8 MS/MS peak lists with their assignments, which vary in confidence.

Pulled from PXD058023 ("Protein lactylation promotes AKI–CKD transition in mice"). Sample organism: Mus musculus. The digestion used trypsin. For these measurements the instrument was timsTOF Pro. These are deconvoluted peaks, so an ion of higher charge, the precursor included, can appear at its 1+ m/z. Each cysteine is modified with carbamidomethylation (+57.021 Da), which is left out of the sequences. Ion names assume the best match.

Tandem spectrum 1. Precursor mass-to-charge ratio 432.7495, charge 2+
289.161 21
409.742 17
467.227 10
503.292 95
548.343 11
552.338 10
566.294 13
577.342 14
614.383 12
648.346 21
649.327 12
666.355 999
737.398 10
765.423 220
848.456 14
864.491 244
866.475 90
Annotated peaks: 289.161 y(3) | 503.292 y(4) | 666.355 y(5) | 765.423 y(6) | 649.327 y(5)-NH3 | 864.491 prec
Suggested sequence: VVYK[+86.0368]GGR [high]

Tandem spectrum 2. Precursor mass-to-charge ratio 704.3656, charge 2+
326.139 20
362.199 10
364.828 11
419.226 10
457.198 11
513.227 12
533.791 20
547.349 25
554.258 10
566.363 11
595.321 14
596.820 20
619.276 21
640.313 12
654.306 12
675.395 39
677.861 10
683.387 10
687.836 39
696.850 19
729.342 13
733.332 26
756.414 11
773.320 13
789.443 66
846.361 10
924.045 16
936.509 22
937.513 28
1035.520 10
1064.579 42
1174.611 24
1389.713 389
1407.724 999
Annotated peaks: 547.349 y(4) | 675.395 y(5) | 789.443 y(6) | 936.509 y(7) | 1064.579 y(8) | 596.820 y(9)(2+) | 619.276 b(5) | 733.332 b(6) | 1174.611 y(9)-H2O | 326.139 b(3)-H2O | 1407.724 prec
Suggested sequence: QSQQFNQK[+86.0368]SVK [low]; or QSQQFNQKSVK[+86.0368] [very low]
Positional isomers that this scan does not fully resolve.

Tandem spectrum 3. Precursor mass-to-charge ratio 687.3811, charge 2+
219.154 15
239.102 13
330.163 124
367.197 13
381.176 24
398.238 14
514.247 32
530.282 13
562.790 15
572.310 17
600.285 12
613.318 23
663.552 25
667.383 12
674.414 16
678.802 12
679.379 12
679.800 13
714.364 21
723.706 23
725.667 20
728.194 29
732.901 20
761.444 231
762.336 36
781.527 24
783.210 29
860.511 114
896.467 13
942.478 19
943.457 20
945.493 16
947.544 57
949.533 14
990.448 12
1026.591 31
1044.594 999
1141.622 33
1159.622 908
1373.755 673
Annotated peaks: 674.414 y(5) | 761.444 y(6) | 860.511 y(7) | 947.544 y(8) | 1044.594 y(9) | 1159.622 y(10) | 330.163 b(3) | 514.247 b(5) | 613.318 b(6) | 1026.591 y(9)-H2O | 1141.622 y(10)-H2O | 896.467 b(8)-H2O | 1373.755 prec | 530.282 internal VSK[+86.0368]E | 714.364 internal PSVSK[+86.0368]E
Suggested sequence: TIDPSVSK[+86.0368]ELAK [high]

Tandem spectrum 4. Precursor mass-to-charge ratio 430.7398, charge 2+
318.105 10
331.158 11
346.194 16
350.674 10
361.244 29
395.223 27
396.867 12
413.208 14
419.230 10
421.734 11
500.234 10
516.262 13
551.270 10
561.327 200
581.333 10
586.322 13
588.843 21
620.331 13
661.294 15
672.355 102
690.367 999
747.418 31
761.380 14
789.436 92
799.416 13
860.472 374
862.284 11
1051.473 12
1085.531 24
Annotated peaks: 361.244 y(2) | 561.327 y(4) | 690.367 y(5) | 789.436 y(6) | 395.223 y(6)(2+) | 500.234 b(5) | 672.355 y(5)-H2O | 421.734 prec-H2O(2+) | 860.472 prec
Suggested sequence: AVEEAK[+86.0368]K [low]; or AVEEAKK[+86.0368] [very low]
Positional isomers that this scan does not fully resolve.

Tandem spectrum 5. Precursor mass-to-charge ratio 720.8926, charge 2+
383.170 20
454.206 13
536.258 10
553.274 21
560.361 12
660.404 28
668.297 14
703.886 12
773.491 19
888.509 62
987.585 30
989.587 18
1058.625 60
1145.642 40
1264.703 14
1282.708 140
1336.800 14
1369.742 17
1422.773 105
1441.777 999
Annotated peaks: 660.404 y(5) | 773.491 y(6) | 888.509 y(7) | 987.585 y(8) | 1058.625 y(9) | 1145.642 y(10) | 1282.708 y(11) | 1369.742 y(12) | 383.170 b(4) | 454.206 b(5) | 553.274 b(6) | 668.297 b(7) | 1264.703 y(11)-H2O
Suggested sequence: ASHSAVDITK[+86.0368]VAR [moderate]

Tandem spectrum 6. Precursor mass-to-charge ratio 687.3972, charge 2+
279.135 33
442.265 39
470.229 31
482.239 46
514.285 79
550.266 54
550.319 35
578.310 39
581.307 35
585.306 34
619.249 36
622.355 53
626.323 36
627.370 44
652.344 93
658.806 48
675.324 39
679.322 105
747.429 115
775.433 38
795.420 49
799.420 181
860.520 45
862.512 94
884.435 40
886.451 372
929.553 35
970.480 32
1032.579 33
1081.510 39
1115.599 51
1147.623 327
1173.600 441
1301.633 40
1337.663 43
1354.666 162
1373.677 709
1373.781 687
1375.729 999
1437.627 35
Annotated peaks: 747.429 y(6) | 860.520 y(7) | 1032.579 y(9) | 1147.623 y(10) | 514.285 b(5) | 627.370 b(6) | 1373.781 prec
Suggested sequence: ILDTALSKIGEK[+86.0368] [very low]

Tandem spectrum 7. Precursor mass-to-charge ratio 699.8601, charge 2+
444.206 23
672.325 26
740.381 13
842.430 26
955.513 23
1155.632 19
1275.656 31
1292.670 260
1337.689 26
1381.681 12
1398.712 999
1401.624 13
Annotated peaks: 672.325 y(5) | 842.430 y(7) | 955.513 y(8) | 1155.632 y(9) | 444.206 b(3) | 1398.712 prec
Suggested sequence: NEK[+72.0211]IAVHCTVR [low]

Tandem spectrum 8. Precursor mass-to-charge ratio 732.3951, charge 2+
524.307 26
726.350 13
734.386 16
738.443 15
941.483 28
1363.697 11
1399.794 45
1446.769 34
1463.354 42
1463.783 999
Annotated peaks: 726.350 y(6) | 524.307 b(5) | 738.443 b(6) | 1463.783 prec
Suggested sequence: PAELLK[+86.0368]M[+15.9949]FGIDK [low]